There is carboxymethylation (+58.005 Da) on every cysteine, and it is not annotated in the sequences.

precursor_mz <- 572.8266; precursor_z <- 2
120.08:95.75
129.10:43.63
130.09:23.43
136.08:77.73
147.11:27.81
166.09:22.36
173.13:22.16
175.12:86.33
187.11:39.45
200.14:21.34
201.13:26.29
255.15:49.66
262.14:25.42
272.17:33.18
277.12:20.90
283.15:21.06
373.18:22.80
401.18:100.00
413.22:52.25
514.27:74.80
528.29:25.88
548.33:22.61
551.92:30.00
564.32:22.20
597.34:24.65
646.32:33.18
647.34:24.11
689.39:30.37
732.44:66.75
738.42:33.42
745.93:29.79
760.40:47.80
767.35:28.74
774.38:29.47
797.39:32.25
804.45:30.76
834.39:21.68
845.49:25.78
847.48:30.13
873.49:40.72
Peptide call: [Formyl]-RIDALYLPR [moderate, 65%]; or something unlisted [very weak, 35%]
Observed mass: 1143.639 Da
Marked peaks: 136.08 (immonium Y); 175.12 (y_1); 255.15 (y_2-NH3); 272.17 (y_2); 413.22 (b_3); 548.33 (y_4); 564.32 (prec-NH3++); 597.34 (b_5); 732.44 (y_6); 760.40 (b_6); 847.48 (y_7); 873.49 (b_7)

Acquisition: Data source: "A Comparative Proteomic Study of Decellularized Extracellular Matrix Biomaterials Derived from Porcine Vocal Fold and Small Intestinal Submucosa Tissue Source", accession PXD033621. The sample originates from Sus scrofa. Vocal fold dECM made by NaCl lysis, nuclease and isopropanol washes, then cryomilling. Lysates run as a single stacking gel band, reduced with DTT, alkylated with iodoacetic acid, trypsin digested. Nano-LC C18 3 h gradient, Orbitrap Fusion, HCD top speed. Sample details: material: small intestinal submucosa; treatment: decellularized (commercial). Protease used: trypsin. MS used: Orbitrap Fusion.